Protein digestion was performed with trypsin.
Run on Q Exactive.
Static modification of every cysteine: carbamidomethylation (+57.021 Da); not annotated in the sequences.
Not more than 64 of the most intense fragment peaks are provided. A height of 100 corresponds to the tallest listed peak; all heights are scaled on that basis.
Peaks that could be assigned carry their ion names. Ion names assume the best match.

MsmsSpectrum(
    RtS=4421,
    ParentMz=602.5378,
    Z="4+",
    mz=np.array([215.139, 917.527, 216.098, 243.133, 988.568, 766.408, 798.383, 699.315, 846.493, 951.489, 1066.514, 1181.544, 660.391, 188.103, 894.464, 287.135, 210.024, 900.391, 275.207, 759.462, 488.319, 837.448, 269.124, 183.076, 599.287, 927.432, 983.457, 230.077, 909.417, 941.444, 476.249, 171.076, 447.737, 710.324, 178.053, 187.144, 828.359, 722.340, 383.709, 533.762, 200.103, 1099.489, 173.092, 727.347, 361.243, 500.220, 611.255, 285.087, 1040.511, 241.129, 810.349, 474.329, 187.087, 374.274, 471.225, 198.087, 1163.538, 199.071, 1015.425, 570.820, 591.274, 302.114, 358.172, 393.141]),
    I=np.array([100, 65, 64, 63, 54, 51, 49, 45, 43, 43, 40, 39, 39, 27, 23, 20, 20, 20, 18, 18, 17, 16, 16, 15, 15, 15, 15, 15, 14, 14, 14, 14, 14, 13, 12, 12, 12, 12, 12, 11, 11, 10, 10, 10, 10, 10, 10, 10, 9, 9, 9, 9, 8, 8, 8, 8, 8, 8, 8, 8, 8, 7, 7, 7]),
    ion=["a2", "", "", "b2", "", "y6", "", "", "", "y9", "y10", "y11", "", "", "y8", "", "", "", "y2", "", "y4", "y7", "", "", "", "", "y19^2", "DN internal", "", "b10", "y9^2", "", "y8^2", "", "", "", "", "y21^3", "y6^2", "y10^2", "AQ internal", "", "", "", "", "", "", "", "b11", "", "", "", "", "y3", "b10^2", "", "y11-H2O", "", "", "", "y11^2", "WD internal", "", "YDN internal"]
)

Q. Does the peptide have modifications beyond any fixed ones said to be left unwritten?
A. No, nothing to report.

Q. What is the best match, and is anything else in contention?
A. {"LEAQGGRGGDVWDDGGAYDNVKK": "99%"}
Likely interfering peptide: NTAASVGEITLK, 2+, precursor 602.33. Ions: b2 216.098, b3 287.135, b4 358.172, y3 361.243, y4 474.329, y6 660.391, y7 759.462, y8 846.493, y9 917.527, y10 988.568